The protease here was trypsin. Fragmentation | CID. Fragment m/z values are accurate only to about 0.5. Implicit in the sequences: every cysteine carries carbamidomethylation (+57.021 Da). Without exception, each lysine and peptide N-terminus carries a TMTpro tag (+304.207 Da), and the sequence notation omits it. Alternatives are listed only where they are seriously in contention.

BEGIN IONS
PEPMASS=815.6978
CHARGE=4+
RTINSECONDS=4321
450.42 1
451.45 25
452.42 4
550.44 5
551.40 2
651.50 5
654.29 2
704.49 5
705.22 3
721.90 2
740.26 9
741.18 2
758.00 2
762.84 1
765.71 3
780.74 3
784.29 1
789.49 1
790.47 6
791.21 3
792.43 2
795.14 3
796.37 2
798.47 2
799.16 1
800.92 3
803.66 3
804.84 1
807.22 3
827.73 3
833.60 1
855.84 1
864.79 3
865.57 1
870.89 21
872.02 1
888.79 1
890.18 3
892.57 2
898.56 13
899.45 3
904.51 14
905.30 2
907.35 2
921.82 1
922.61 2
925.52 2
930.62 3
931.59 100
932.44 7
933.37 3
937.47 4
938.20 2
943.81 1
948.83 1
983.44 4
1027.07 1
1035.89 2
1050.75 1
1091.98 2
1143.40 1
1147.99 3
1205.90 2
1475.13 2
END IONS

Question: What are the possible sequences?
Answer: DKGGINLTATCPQSELDAETVK
How sure: 0.99
Next best: none

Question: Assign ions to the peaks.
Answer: y1 451.45, y2 550.44, y3 651.50, y4 780.74, b8(2+) 704.49, b9(2+) 740.26, b10(2+) 790.47, b11(2+) 870.89, b13(2+) 983.44, y1+i 452.42, y2+i 551.40

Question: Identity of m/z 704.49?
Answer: The ion b8(2+) gives the peak at m/z 704.49; it corresponds to the first 8 residues (DKGGINLT), charge 2+.

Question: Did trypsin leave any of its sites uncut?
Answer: Yes: after K2 (1 in all).

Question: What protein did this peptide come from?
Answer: Developmentally-regulated GTP-binding protein 1 (DRG1, Q9Y295), residues 185 to 206.

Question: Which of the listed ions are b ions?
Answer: b8, b9, b10, b11 and b13.